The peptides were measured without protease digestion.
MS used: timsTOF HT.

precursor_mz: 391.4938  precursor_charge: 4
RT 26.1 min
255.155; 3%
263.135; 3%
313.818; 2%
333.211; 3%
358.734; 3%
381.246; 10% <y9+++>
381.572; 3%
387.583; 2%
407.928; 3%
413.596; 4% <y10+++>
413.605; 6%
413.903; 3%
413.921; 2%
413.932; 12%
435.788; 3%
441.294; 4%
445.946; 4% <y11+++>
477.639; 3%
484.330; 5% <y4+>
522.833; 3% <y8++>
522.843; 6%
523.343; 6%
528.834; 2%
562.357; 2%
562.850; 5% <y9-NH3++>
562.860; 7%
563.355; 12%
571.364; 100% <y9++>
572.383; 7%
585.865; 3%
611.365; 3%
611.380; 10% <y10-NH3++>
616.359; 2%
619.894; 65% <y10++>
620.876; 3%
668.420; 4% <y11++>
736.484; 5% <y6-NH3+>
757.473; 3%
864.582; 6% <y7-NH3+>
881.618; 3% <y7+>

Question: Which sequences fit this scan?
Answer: NLPPPYKLRLVPR - 99%

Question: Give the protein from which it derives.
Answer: Cytochrome P450 2C44 (Cyp2c23, E9Q5K4), residues 482 to 494.

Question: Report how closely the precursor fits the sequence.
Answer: Since the calculated m/z is 391.4937, the error works out to +0.3 ppm.